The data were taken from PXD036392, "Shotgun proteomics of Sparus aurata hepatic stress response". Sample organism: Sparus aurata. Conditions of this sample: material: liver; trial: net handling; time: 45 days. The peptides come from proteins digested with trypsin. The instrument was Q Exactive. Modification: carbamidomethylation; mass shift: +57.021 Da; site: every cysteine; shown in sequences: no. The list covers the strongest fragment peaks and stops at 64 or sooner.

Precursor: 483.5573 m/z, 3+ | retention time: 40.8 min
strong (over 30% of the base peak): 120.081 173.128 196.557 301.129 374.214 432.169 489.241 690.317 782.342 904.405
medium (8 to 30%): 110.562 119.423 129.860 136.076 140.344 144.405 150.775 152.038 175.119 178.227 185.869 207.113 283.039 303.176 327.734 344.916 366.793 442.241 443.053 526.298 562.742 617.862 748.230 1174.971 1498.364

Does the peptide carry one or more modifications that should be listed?
No, there is none to report.

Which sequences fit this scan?
#1 YHMVDIGGSDAQR (99%)

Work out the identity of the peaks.
136.076	imm(Y)
175.119	y1
301.129	b2
303.176	y2
374.214	y3
432.169	b3
489.241	y4
690.317	y7

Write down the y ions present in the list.
y1, y2, y3, y4 and y7.

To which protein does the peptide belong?
Tetratricopeptide repeat protein 38 (TTC38, A0A671YTU2), residues 405 to 417.